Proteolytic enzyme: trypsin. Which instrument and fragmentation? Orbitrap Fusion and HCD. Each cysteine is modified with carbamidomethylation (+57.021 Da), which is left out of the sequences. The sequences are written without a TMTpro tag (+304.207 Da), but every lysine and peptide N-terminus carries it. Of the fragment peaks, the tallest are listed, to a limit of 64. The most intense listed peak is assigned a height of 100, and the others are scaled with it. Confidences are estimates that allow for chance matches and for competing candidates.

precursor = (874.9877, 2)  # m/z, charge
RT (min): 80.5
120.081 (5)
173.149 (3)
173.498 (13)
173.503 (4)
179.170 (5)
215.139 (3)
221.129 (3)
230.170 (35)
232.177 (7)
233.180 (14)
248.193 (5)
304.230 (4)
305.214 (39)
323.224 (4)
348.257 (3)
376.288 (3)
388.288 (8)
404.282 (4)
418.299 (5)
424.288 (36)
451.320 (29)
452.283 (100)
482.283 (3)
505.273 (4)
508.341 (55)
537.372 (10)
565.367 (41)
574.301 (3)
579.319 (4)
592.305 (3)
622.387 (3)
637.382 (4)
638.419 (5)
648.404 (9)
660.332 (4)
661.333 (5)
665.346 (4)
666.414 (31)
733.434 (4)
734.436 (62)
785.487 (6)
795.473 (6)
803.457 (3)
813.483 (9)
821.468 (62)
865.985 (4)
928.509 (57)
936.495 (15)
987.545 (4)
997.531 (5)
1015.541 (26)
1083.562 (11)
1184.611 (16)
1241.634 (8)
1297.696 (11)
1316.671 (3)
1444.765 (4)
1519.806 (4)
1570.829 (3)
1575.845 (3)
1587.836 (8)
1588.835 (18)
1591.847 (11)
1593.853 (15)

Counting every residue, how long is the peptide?
10 residues long.

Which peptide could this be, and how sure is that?
  FLTFDSPEGK (prob. 0.99)

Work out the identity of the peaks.
452.28,b1
734.44,y4
821.47,y5
928.51,b5
508.34,y2
565.37,b2
305.21,tag ion
424.29,a1
666.41,b3
451.32,y1
1015.54,b6
1184.61,y8
936.50,y6
1083.56,y7
1297.70,y9
537.37,a2
648.40,b3-18
813.48,b4
1241.63,b8
795.47,b4-18
785.49,a4
120.08,imm. F
997.53,b6-18
638.42,a3
987.55,a6
637.38,y3
865.99,p-18^2
803.46,y5-18
215.14,LT internal

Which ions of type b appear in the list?
b1, b2, b3, b4, b5, b6 and b8.